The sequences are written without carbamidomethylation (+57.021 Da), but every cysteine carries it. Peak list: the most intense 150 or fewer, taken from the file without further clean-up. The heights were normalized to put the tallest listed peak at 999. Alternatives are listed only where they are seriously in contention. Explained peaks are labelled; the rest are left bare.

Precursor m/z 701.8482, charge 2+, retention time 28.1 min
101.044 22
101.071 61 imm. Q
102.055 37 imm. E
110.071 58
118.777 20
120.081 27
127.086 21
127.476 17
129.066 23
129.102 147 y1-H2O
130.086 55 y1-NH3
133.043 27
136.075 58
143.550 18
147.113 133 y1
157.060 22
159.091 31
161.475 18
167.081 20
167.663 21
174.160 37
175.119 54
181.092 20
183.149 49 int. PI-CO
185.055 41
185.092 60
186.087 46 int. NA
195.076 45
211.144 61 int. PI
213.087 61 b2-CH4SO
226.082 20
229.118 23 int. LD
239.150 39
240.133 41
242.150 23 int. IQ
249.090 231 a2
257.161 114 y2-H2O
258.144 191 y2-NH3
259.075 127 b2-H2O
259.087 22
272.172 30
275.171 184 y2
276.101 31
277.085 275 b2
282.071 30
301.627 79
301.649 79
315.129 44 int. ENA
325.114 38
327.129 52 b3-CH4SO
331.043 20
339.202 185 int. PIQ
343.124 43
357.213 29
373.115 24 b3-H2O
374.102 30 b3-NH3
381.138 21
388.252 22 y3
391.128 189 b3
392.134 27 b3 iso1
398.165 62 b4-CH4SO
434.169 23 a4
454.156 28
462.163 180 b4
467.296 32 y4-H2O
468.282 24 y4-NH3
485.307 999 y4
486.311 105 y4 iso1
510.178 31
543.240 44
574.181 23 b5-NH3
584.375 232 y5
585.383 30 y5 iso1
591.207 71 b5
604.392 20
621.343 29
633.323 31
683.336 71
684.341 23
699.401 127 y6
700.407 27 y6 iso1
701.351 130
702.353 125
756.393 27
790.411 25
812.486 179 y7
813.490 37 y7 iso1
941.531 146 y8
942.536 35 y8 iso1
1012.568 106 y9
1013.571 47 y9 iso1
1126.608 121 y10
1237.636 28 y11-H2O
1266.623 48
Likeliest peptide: M[Oxidation]ENAELDVPIQK [firm, 99%]
PTMs: oxidation on M1
Explained intensity: 73%
Backbone bonds with an ion: 10 of 11
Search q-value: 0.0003
Measured neutral mass: 1401.682 Da
Stretches of unproven order: M1-E2

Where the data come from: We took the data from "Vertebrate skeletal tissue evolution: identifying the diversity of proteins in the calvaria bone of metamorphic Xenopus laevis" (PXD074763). Material from Xenopus laevis was analysed. The sample: material: calvaria bone (frontoparietal); time: stage NF60 (metamorphic tadpole). Digestion was done with trypsin. Instrument: Q Exactive HF-X; fragmentation: HCD.